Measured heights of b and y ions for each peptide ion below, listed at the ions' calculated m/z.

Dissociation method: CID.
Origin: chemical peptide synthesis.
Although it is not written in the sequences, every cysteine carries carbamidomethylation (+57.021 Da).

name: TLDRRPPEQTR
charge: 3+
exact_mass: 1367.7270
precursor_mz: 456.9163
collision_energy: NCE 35
peak_mz: [175.1190,215.1390,276.1666,315.6639,321.6877,364.1903,404.2252,418.7405,442.2408,483.2618,486.2671,520.2914,533.2678,547.2911,597.8149,630.3206,642.3682,727.3734]
relInt: [43,29,14,29,101,130,116,29,999,203,14,43,43,101,72,72,29,130]
assignment: ["y1","b2","y2","y5++","b5++","y6++","y3","b7++","y7++","b8++","b4","y8++","y4","b9++","b10++","y5","b5","y6"]

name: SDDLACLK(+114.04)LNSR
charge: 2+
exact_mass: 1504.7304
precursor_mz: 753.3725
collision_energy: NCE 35
peak_mz: [262.1510,318.0932,376.1939,422.7536,431.1772,489.2780,502.2144,502.7689,538.2875,594.8295,652.3430,662.2450,666.3167,709.8564,731.4158,775.3291,844.4999,1004.5306,1017.4670,1075.5677,1130.5510,1188.6517,1244.5940,1303.6787,1331.6260]
relInt: [120,300,360,20,100,799,220,120,160,240,250,150,20,30,799,180,460,999,340,579,220,20,110,10,60]
assignment: ["y2","b3","y3","y6++","b4","y4","b5","y7++","y8++","y9++","y10++","b6","b11++","y11++","y5","b7","y6","y7","b8","y8","b9","y9","b10","y10","b11"]

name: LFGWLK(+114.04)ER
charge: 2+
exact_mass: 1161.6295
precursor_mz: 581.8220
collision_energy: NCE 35
peak_mz: [175.1190,261.1598,304.1616,318.1812,330.1954,423.2350,451.7458,494.7662,504.2605,525.2800,546.2994,617.3446,659.3835,845.4628,859.4825,902.4843,988.5251,1049.5527]
relInt: [50,210,140,100,30,30,420,20,240,509,460,120,679,180,120,999,80,10]
assignment: ["y1","b2","y2","b3","y4++","y5++","y6++","b7++","b4","y7++","y3","b5","y4","y5","b6","y6","b7","y7"]

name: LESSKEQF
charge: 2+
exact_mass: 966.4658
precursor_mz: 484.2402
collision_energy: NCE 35
peak_mz: [166.0863,243.1339,294.1448,330.1660,401.7007,417.1980,423.1874,545.2930,551.2824,638.3144,674.3356,725.3464,802.3941,854.3890]
relInt: [68,443,23,34,91,11,23,11,23,68,23,999,125,34]
assignment: ["y1","b2","y2","b3","b7++","b4","y3","b5","y4","y5","b6","y6","b7","y7"]

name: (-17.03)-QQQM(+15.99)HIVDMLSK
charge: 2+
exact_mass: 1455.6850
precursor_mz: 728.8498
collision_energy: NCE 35
peak_mz: [234.1448,240.0979,346.6860,347.2289,368.1565,383.1711,403.2280,432.7053,471.7575,478.2694,490.2187,515.1918,545.2752,593.2963,609.3045,612.2810,652.2508,655.7970,673.3338,692.3647,765.3348,805.4488,864.4033,942.5077,979.4302,1089.5431,1110.4707,1223.5547,1310.5868]
relInt: [160,60,10,120,170,20,30,40,80,999,80,180,100,609,60,140,370,210,130,759,440,410,430,450,929,90,290,310,140]
assignment: ["y2","b2","y6++","y3","b3","b6++","y7++","b7++","y8++","y4","b8++","b4","y9++","y5","y10++","b10++","b5","b11++","y11++","y6","b6","y7","b7","y8","b8","y9","b9","b10","b11"]

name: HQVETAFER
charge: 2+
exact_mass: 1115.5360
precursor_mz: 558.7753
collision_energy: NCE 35
peak_mz: [175.1190,266.1248,304.1616,365.1932,451.2299,490.2458,494.2358,522.2671,595.2834,623.3148,666.3206,752.3574,813.3890,851.4258,942.4316,979.4843]
relInt: [30,270,30,60,80,30,80,80,10,160,30,330,20,999,50,340]
assignment: ["y1","b2","y2","b3","y3","y8++","b4","y4","b5","y5","b6","y6","b7","y7","b8","y8"]

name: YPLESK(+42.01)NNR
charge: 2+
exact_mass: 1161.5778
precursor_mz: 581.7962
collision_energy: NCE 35
peak_mz: [261.1234,289.1619,330.6748,374.2074,403.2048,451.7382,500.2645,503.2500,573.3104,660.3423,760.3876,789.3849,874.4305,902.4690,988.4734,999.5218]
relInt: [110,20,10,70,80,100,999,170,390,490,20,460,10,430,10,60]
assignment: ["b2","y2","y5++","b3","y3","y7++","y8++","b4","y4","y5","b6","y6","b7","y7","b8","y8"]

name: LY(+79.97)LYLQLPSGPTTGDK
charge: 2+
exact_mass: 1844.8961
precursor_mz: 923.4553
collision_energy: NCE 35
peak_mz: [319.1612,357.1210,420.2089,470.2051,618.3093,633.2684,675.3308,745.3985,746.3525,762.3629,859.4156,874.4110,972.4996,987.4951,1084.5479,1100.5582,1171.5798,1213.6423,1228.6013,1376.7056,1489.7897,1527.7495,1699.7979]
relInt: [10,50,10,80,30,110,50,10,140,30,999,300,380,599,40,180,30,140,20,80,40,10,10]
assignment: ["y3","b2","y4","b3","y6","b4","y7","y14++","b5","y8","y9","b6","y10","b7","b8","y11","b9","y12","b10","y13","y14","b13","b15"]

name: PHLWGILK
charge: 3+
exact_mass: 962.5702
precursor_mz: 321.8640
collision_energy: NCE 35
peak_mz: [130.6021,147.1128,187.1441,215.6548,235.1190,260.1969,267.6448,296.1555,308.6945,348.2030,352.6976,365.2365,373.2809,409.2396,430.3024,433.7660,534.2823,591.3038,704.3879]
relInt: [90,50,110,60,230,320,999,140,60,80,50,120,120,20,729,10,40,140,10]
assignment: ["y2++","y1","y3++","y4++","b2","y2","b4++","b5++","y5++","b3","b6++","y6++","y3","b7++","y4","y7++","b4","b5","b6"]

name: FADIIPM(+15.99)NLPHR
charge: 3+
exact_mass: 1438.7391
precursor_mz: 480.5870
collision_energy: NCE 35
peak_mz: [175.1190,219.1128,334.1397,409.2306,440.7265,447.2238,497.2686,522.3147,553.8106,560.3079,611.3240,633.3210,636.3576,646.8427,657.3607,880.4458,918.4390]
relInt: [30,240,120,210,679,120,330,20,210,180,999,30,60,270,20,120,30]
assignment: ["y1","b2","b3","y3","y7++","b4","y8++","y4","y9++","b5","y10++","b11++","y5","y11++","b6","y7","b8"]